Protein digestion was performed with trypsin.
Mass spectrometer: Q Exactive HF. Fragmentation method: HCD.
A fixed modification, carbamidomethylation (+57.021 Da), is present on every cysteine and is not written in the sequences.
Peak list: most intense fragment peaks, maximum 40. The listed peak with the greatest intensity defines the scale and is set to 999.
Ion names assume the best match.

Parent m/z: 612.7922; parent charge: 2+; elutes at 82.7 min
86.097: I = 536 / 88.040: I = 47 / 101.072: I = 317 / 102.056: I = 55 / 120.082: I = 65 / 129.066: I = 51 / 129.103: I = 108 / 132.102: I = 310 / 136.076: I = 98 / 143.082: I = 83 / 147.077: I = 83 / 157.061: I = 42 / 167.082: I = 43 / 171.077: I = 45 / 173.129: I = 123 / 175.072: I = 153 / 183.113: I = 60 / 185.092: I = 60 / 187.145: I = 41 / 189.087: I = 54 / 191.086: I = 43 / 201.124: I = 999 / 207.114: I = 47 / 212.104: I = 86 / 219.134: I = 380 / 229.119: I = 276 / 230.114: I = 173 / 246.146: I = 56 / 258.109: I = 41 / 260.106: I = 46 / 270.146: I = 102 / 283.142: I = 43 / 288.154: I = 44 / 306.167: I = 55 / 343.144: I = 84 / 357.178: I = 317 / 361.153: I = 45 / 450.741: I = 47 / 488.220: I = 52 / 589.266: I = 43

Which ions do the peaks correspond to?
86.10 Imm-L/I; 88.04 a1; 101.07 Imm-Q; 132.10 y1; 147.08 int. SS-28; 157.06 int. SS-18; 171.08 int. TS-18; 175.07 int. SS; 189.09 int. TS; 201.12 a2; 212.10 int. TQ-18; 219.13 y2; 229.12 b2; 230.11 int. TQ; 260.11 int. QM; 288.15 y3-18; 306.17 y3; 343.14 int. QMT-18; 357.18 b3; 361.15 int. QMT; 488.22 b4; 589.27 b5

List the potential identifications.
#1 DIQMTQTTSSL - 0.99

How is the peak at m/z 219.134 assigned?
Assignment for m/z 219.134: y2, i.e. the last 2 residues (SL), charge 1+.